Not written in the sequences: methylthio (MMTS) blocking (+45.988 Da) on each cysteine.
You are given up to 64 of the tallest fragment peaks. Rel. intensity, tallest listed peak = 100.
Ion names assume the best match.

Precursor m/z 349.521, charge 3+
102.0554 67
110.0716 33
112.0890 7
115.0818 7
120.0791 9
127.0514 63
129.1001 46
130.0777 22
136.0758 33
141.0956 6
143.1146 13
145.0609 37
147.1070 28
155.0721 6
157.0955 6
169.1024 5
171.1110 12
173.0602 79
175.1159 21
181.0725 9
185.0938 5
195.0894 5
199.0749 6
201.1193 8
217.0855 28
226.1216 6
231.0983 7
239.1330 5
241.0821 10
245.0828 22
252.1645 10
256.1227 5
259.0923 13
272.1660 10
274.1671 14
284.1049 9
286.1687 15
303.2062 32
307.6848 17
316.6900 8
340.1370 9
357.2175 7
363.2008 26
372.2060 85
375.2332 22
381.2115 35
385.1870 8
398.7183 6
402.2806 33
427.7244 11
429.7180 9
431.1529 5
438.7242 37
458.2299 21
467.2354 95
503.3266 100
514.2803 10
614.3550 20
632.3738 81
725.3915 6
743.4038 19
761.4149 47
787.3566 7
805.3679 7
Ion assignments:
175.1159 y1 +R
129.1001 b2++ +KK
614.3550 b5 +VEE
307.6848 b5++
743.4038 b6 +E
372.2060 b6++
725.3915 b6-H2O
363.2008 b6-H2O++
427.7244 b7-H2O++
102.0554 immonium E
112.0890 immonium R-NH3
What it could be:
#1 KKVEEEER (long shot)
#2 AVDEDTLRK (long shot)
The fragments do not clearly separate these candidates.

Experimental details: The sample comes from Gallus gallus. Conditions of this sample: strain: specific-pathogen-free White Leghorn; material: spleen; time: 4 days post-infection. Cleavage enzyme: trypsin. Acquired on Q Exactive.